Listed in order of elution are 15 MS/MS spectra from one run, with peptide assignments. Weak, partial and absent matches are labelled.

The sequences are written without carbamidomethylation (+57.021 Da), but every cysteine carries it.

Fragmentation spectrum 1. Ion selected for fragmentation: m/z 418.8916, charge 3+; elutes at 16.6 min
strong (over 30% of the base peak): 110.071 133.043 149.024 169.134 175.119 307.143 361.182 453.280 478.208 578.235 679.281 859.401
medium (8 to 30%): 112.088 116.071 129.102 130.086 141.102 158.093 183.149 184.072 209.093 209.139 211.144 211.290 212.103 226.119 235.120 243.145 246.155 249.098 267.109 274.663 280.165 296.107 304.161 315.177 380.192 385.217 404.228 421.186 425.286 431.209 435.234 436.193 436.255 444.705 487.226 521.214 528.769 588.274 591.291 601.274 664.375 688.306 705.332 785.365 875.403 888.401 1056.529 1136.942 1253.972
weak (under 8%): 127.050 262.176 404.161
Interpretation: NKPLPNIGNCK
How sure: very strong
Other contenders: none close
Mods: only the fixed ones
Bond coverage: 7 of 10
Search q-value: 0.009
Fragment ions:
478.208 y4
453.280 b4
133.043 Imm-C(cam)
307.143 y2
129.102 y1-H2O
664.375 b6
436.255 b4-NH3
591.291 y5
421.186 y3
705.332 y6
425.286 a4
226.119 b2-NH3
243.145 b2
688.306 y6-NH3
785.365 y7-NH3
130.086 y1-NH3
404.161 y3-NH3

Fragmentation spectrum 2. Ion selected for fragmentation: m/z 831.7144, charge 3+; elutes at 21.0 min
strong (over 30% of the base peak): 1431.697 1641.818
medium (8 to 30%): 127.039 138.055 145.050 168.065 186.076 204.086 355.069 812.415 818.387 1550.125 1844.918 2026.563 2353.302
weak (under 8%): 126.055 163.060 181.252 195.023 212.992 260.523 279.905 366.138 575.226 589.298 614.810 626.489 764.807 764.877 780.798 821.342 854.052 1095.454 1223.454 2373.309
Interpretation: none found

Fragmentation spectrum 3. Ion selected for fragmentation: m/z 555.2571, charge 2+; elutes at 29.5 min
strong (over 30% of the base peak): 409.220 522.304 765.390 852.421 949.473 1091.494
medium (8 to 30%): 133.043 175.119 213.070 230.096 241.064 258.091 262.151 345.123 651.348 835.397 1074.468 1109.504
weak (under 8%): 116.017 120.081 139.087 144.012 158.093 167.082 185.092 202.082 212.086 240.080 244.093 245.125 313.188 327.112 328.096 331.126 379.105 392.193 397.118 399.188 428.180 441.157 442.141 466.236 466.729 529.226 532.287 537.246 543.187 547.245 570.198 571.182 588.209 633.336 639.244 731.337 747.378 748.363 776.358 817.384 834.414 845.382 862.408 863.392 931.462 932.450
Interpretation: CPSNEIFSR
How sure: very strong
Other contenders: none close
Mods: only the fixed ones
Bond coverage: 8 of 8
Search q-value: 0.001
Organism: Apis mellifera
Fragment ions:
852.421 y7
949.473 y8
765.390 y6
522.304 y4
409.220 y3
651.348 y5
133.043 a1
1109.504 p
262.151 y2
345.123 b3
175.119 y1
835.397 y7-NH3
230.096 a2
258.091 b2
571.182 b5-NH3
834.414 y7-H2O
633.336 y5-H2O
167.082 PS-H2O internal
466.729 y8-NH3^2
185.092 PS internal
428.180 PSNE internal
240.080 b2-H2O
392.193 y3-NH3
331.126 SNE internal
245.125 y2-NH3
748.363 y6-NH3
588.209 b5
442.141 b4-NH3
466.236 y8-H2O^2
931.462 y8-H2O
327.112 b3-H2O
202.082 SN internal
120.081 Imm-F
158.093 y1-NH3
932.450 y8-NH3
570.198 b5-H2O
747.378 y6-H2O
244.093 NE internal
441.157 b4-H2O

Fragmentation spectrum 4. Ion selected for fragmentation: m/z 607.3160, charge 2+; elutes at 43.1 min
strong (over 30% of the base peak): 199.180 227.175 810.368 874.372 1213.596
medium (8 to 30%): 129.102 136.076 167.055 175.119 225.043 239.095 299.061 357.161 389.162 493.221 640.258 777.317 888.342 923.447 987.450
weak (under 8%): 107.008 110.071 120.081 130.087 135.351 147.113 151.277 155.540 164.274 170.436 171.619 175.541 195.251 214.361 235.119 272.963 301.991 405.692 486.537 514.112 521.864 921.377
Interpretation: IIIPHM[Oxidation]CWK
How sure: strong
Other contenders: none close
Mods: oxidation on M6
Bond coverage: 6 of 8
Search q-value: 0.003
Organism: Apis mellifera
Fragment ions:
874.372 y6
227.175 b2
199.180 a2
810.368 y6-CH4SO
129.102 y1-H2O
389.162 y5^2
777.317 y5
987.450 y7
640.258 y4
357.161 y5-CH4SO^2
493.221 y3
110.071 Imm-H
235.119 PH internal
130.087 y1-NH3
147.113 y1

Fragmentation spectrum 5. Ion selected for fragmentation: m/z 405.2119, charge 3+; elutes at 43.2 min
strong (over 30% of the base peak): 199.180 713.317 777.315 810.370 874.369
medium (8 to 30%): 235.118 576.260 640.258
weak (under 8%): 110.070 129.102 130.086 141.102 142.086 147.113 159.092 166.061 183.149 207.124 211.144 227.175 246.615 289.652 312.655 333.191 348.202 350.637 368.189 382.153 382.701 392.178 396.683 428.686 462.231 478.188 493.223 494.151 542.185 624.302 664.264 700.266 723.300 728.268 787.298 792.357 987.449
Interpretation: IIIPHM[Oxidation]CWK
How sure: very strong
Other contenders: none close
Mods: oxidation on M6
Bond coverage: 7 of 8
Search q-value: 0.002
Organism: Apis mellifera
Fragment ions:
874.369 y6
810.370 y6-CH4SO
777.315 y5
713.317 y5-CH4SO
199.180 a2
576.260 y4-CH4SO
640.258 y4
235.118 PH internal
227.175 b2
987.449 y7
129.102 y1-H2O
110.070 Imm-H
147.113 y1
493.223 y3
333.191 y2
207.124 PH-CO internal
130.086 y1-NH3
382.153 PHM[Oxidation] internal
494.151 M[Oxidation]CW internal
159.092 Imm-W
183.149 IP-CO internal
542.185 PHM[Oxidation]C internal
211.144 IP internal
348.202 IPH internal
728.268 PHM[Oxidation]CW internal

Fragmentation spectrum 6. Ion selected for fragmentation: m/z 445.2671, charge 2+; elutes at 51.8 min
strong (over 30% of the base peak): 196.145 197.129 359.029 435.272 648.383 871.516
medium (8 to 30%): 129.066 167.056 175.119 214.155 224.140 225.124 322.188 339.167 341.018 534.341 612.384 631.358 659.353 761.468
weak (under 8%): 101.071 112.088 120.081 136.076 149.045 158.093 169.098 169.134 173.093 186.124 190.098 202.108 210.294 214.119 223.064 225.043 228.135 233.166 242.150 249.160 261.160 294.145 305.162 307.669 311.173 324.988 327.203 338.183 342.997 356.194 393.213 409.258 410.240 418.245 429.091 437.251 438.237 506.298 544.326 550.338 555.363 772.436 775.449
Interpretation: QINVIFR
How sure: strong
Other contenders: none close
Mods: none
Bond coverage: 6 of 6
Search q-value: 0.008
Fragment ions:
648.383 y5
435.272 y3
322.188 y2
534.341 y4
214.155 a2
175.119 y1
339.167 b3-NH3
761.468 y6
631.358 y5-NH3
225.124 b2-NH3
224.140 b2-H2O
305.162 y2-NH3
186.124 NV-CO internal
214.119 NV internal
338.183 b3-H2O
437.251 b4-H2O
327.203 INV internal
101.071 a1
418.245 y3-NH3
158.093 y1-NH3
242.150 b2
120.081 Imm-F
438.237 b4-NH3
550.338 b5-H2O
261.160 IF internal
233.166 IF-CO internal
356.194 b3
112.088 Imm-R-NH3
228.135 IN internal

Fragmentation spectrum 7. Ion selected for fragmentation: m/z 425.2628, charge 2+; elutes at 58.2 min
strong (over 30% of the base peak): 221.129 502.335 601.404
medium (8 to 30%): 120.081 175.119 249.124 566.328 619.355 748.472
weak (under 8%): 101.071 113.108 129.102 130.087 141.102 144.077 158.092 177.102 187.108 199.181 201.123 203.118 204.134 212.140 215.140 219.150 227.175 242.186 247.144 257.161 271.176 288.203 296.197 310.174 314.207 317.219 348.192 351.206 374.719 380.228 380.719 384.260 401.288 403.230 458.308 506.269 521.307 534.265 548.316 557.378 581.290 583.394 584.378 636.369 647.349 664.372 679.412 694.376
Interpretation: TFVTILR
How sure: very strong
Other contenders: none close
Mods: none
Bond coverage: 6 of 6
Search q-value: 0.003
Fragment ions:
601.404 y5
221.129 a2
502.335 y4
249.124 b2
120.081 Imm-F
175.119 y1
748.472 y6
271.176 y2-NH3
401.288 y3
219.150 FV-CO internal
583.394 y5-H2O
296.197 VTI-H2O internal
288.203 y2
384.260 y3-NH3
201.123 VT internal
227.175 IL internal
584.378 y5-NH3
199.181 IL-CO internal
215.140 TI internal
247.144 FV internal
314.207 VTI internal
348.192 b3
158.092 y1-NH3

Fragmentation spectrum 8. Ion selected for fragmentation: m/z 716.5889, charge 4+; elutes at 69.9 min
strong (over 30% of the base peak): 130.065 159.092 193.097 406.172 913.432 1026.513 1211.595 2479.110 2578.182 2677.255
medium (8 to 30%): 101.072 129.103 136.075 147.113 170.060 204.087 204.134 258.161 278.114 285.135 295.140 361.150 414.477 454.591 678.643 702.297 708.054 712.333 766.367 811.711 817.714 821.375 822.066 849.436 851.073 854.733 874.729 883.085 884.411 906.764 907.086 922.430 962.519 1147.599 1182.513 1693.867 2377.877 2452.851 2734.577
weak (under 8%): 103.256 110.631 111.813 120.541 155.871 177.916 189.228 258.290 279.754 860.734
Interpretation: none found

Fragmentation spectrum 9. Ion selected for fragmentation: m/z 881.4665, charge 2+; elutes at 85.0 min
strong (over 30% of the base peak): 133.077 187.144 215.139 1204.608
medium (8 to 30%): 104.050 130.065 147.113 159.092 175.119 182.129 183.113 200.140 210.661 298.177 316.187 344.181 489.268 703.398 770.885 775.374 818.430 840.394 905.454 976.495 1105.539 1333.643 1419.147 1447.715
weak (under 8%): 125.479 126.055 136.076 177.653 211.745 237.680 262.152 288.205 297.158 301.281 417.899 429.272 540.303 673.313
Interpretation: TITLEVEASDTIENVK
How sure: strong
Other contenders: none close
Mods: none
Bond coverage: 11 of 15
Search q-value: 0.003
Fragment ions:
187.144 a2
215.139 b2
1204.608 y11
1333.643 y12
1105.539 y10
905.454 y8
976.495 y9
298.177 b3-H2O
344.181 TLE internal
316.187 b3
703.398 y6
818.430 y7
489.268 y4
147.113 y1
540.303 b5-H2O
429.272 b4

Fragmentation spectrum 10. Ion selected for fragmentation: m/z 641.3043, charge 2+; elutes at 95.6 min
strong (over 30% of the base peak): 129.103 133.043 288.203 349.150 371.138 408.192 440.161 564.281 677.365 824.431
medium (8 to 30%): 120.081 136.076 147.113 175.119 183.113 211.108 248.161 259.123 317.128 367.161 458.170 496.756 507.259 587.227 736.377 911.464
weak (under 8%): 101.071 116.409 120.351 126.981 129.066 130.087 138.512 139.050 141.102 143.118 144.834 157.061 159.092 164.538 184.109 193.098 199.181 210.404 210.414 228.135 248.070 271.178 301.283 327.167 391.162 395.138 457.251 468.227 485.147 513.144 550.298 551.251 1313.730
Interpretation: [Gln->pyro-Glu]-QVCSFLGVCTK
How sure: very strong
Other contenders: none close
Mods: cyclisation to pyroglutamate on the N-terminus
Bond coverage: 9 of 10
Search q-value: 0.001
Organism: Apis mellifera
Fragment ions:
564.281 y5
677.365 y6
408.192 y3
129.103 y1-H2O
133.043 Imm-C(cam)
371.138 b3
440.161 b4-H2O
824.431 y7
911.464 y8
587.227 b5-H2O
458.170 b4
183.113 a2
120.081 Imm-F
507.259 y4
147.113 y1
248.161 y2
317.128 GVC internal
211.108 b2
101.071 Imm-Q
248.070 CS internal
130.087 y1-NH3
193.098 b2-H2O
391.162 y3-NH3
395.138 CSF internal

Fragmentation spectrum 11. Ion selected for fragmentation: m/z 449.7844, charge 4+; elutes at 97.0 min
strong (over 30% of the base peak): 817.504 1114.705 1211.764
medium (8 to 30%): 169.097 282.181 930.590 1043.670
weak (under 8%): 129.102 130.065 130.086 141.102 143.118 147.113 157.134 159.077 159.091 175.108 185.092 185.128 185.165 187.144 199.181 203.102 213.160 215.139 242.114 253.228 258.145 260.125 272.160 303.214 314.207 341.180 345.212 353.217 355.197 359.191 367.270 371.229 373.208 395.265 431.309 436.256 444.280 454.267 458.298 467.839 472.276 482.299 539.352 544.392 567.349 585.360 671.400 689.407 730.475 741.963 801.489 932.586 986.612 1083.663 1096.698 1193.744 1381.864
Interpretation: VLTTGLPALISWIKRK
How sure: very strong
Other contenders: none close
Mods: none
Bond coverage: 14 of 15
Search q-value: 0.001
Organism: Apis mellifera
Fragment ions:
1211.764 y10
817.504 y6
1114.705 y9
1043.670 y8
930.590 y7
169.097 PA internal
282.181 LPA internal
454.267 b5-H2O
185.165 a2
544.392 y4
730.475 y5
431.309 y3
141.102 PA-CO internal
472.276 b5
1381.864 y12
242.114 TTG-H2O internal
567.349 b6-H2O
1193.744 y10-H2O
1096.698 y9-H2O
303.214 y2
130.086 y1-NH3
395.265 LPAL internal
260.125 TTG internal
185.128 AL internal
129.102 y1-H2O
213.160 b2
175.108 TT-CO internal
185.092 TT-H2O internal
157.134 AL-CO internal
373.208 LTTG internal
203.102 TT internal
272.160 TGL internal
314.207 b3
159.091 Imm-W
482.299 PALIS internal
741.963 y13^2
444.280 a5
147.113 y1
585.360 b6
215.139 LT internal
187.144 LT-CO internal
159.077 TG internal

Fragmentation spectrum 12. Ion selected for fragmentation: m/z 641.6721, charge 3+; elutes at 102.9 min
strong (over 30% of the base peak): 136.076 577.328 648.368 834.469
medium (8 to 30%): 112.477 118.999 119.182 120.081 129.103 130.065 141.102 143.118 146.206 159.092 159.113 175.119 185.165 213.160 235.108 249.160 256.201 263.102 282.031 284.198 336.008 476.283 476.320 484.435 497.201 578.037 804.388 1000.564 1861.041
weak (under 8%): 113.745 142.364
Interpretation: YIVNQADWVSVATISTR
How sure: strong
Other contenders: none close
Mods: none
Bond coverage: 6 of 16
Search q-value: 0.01
Organism: Apis mellifera
Fragment ions:
834.469 y8
648.368 y6
136.076 Imm-Y
577.328 y5
159.092 Imm-W
804.388 b7
249.160 a2
476.283 y4
185.165 IV-CO internal
175.119 y1
213.160 IV internal

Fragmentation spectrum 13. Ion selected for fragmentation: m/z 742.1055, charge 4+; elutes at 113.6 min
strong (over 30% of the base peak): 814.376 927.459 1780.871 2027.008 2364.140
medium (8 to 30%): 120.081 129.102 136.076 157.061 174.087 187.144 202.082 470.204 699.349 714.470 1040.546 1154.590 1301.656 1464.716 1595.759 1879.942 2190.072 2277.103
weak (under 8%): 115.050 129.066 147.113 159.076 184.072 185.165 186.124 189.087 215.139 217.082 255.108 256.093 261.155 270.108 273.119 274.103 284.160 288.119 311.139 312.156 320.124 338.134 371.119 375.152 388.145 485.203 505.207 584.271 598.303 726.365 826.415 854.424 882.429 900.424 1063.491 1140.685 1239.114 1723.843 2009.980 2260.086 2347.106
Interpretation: NSADTISSYFVGKMYFNLIDTKCYK
How sure: strong
Other contenders: none close
Mods: only the fixed ones
Bond coverage: 22 of 24
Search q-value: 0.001
Fragment ions:
2364.140 y19
2027.008 y16
1780.871 y14
814.376 y6
927.459 y7
1879.942 y15
2277.103 y18
2190.072 y17
202.082 b2
699.349 y5
174.087 a2
136.076 Imm-Y
1464.716 y11
1595.759 y12
120.081 Imm-F
470.204 y3
1154.590 y9
1040.546 y8
129.102 y1-H2O
1301.656 y10
187.144 TI-CO internal
2347.106 y19-NH3
1723.843 y13
273.119 b3
2009.980 y16-NH3
186.124 GK internal
288.119 ADT internal
256.093 b3-NH3
598.303 y4
217.082 DT internal
320.124 SSY-H2O internal
338.134 SSY internal
485.203 SSYF internal
255.108 b3-H2O
270.108 ADT-H2O internal
1239.114 y20^2
826.415 y20^3
159.076 SA internal
2260.086 y18-NH3
147.113 y1
584.271 b6-H2O
882.429 y14-NH3^2
311.139 YF internal
184.072 b2-H2O
371.119 b4-NH3
215.139 TI internal
274.103 SAD internal
505.207 DTKC internal
375.152 SADT internal
189.087 DT-CO internal
388.145 b4

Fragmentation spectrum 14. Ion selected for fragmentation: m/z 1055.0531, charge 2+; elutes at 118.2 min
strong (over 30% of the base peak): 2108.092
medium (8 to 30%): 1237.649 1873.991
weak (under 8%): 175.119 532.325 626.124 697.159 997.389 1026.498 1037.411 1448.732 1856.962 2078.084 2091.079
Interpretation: SFPGVGVIDFESWRPIFR
How sure: weak
Other contenders: none close
Fragment ions:
1237.649 y9
1856.962 y16-H2O
532.325 y4
175.119 y1
1448.732 y11-NH3

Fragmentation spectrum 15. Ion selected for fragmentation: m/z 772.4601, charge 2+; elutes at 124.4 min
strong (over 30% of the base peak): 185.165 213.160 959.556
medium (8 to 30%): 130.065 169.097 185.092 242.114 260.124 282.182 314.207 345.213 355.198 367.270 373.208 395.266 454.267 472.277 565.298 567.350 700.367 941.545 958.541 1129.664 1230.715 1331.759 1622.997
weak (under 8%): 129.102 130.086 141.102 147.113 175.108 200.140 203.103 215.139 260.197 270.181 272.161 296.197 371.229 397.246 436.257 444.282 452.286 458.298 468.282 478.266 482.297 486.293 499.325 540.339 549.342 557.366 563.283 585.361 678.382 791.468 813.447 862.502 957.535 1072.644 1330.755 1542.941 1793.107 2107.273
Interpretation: no peptide assigned

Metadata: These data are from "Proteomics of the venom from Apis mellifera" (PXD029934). Sample origin: Apis mellifera. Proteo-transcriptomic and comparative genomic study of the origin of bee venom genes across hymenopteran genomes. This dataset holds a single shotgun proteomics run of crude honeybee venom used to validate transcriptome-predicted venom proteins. Conditions of this sample: material: crude venom. Digestion enzyme: trypsin. Acquisition instrument: Q Exactive HF-X.